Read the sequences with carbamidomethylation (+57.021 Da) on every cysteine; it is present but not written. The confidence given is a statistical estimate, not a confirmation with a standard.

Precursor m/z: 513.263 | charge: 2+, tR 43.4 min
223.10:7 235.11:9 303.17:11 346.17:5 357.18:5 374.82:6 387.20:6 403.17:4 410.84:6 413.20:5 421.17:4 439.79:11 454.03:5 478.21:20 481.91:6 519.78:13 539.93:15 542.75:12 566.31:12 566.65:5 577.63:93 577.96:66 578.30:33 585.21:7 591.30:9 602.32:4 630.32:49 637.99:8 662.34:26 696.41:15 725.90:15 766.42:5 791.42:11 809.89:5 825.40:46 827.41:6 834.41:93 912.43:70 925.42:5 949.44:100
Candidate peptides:
1) ISYALSEDK - near certain, 99%
PTMs: none
Molecular formula: C45H72N10O17
Calculated monoisotopic mass: 1024.5077 Da
Share of listed intensity explained: 22%
Bonds covered: 5 of 8
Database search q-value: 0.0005
Measured neutral mass: 1024.511 Da
Marked peaks: 346.17 = b(3)-H2O; 413.20 = y(7)²⁺; 478.21 = y(4); 591.30 = y(5); 662.34 = y(6); 825.40 = y(7); 912.43 = y(8)

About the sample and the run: Sample from Cuniculiplasma divulgatum. Sample details: strain: S5 (JCM 30642T); material: cells; medium: modified DSMZ medium 88. Enzyme used for proteolysis: trypsin.